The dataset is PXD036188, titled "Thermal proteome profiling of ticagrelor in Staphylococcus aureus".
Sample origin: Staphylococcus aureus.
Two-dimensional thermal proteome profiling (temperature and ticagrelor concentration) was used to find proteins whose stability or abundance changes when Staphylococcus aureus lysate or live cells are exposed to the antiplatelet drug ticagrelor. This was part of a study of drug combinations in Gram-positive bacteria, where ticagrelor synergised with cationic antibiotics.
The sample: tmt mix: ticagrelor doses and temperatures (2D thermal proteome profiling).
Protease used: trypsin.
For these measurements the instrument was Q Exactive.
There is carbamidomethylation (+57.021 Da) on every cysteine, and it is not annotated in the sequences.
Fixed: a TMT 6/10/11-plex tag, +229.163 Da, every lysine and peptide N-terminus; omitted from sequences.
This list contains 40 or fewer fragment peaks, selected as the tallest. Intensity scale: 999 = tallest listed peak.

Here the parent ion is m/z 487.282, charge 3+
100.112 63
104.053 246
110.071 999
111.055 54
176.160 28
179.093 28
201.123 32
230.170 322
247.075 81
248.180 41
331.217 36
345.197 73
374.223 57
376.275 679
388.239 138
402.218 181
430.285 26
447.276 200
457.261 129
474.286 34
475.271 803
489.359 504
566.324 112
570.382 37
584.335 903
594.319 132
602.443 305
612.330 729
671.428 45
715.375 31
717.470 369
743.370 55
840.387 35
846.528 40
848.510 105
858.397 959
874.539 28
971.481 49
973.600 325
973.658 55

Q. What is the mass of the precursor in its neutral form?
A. A neutral mass of 1458.824 Da follows from (m/z − 1.00728) × 3.

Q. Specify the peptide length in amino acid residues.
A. Residue count: 9.

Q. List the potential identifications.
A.
1. TGSHMDLIK, probability 99%

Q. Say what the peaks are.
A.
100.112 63 n/a
104.053 246 Imm-M
110.071 999 Imm-H
111.055 54 n/a
176.160 28 n/a
179.093 28 n/a
201.123 32 n/a
230.170 322 whole tag
247.075 81 int MD
248.180 41 n/a
331.217 36 b1
345.197 73 n/a
374.223 57 n/a
376.275 679 y1
388.239 138 b2
402.218 181 n/a
430.285 26 n/a
447.276 200 a3
457.261 129 b3-H2O
474.286 34 n/a
475.271 803 b3
489.359 504 y2
566.324 112 n/a
570.382 37 n/a
584.335 903 a4
594.319 132 b4-H2O
602.443 305 y3
612.330 729 b4
671.428 45 n/a
715.375 31 a5
717.470 369 y4
743.370 55 b5
840.387 35 b6-H2O
846.528 40 n/a
848.510 105 y5
858.397 959 b6
874.539 28 n/a
971.481 49 b7
973.600 325 n/a
973.658 55 n/a

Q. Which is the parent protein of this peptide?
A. Probable malate:quinone oxidoreductase 1 (mqo1, P65421), residues 329 to 337.

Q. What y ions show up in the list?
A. y1, y2, y3, y4 and y5.